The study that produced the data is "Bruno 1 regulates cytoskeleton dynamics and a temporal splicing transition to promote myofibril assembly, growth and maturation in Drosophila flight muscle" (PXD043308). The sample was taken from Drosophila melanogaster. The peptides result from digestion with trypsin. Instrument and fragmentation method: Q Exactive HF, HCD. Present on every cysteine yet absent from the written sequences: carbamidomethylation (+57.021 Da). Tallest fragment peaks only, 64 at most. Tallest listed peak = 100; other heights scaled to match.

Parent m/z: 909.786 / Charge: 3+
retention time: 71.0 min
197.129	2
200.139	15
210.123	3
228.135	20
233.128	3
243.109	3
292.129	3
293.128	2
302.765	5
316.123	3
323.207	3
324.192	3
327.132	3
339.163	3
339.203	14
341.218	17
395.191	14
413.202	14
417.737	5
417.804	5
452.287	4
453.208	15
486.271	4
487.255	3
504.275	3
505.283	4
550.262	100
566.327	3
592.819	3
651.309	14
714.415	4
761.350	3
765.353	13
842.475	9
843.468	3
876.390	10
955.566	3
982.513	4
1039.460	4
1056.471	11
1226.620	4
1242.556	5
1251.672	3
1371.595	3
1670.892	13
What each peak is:
453.21: y(4)
550.26: y(5)
651.31: y(6)
765.35: y(7)
1056.47: y(9)
1242.56: y(10)
1371.60: y(11)
228.14: b(2)
341.22: b(3)
504.28: b(4)
714.42: b(6)
842.48: b(7)
955.57: b(8)
876.39: y(8)-NH3
1039.46: y(9)-NH3
210.12: b(2)-H2O
323.21: b(3)-H2O
324.19: b(3)-NH3
486.27: b(4)-H2O
487.26: b(4)-NH3
200.14: a(2)
243.11: internal QN
292.13: internal YQ
339.20: internal PIQ
395.19: internal PPAE
452.29: internal PIQL
566.33: internal PIQLN
Proposed sequence: QVIYPIQLNSSIEWYQNTPPAEH
How sure: very high, 99%
Alternative assignments: none
Modified residues: none | Formula: C125H183N31O38 | Specificity: one end was not made by the enzyme | Order taken from the database: Q1-V2, P5-I6, N9-I12, Y15-Q16, P20-H23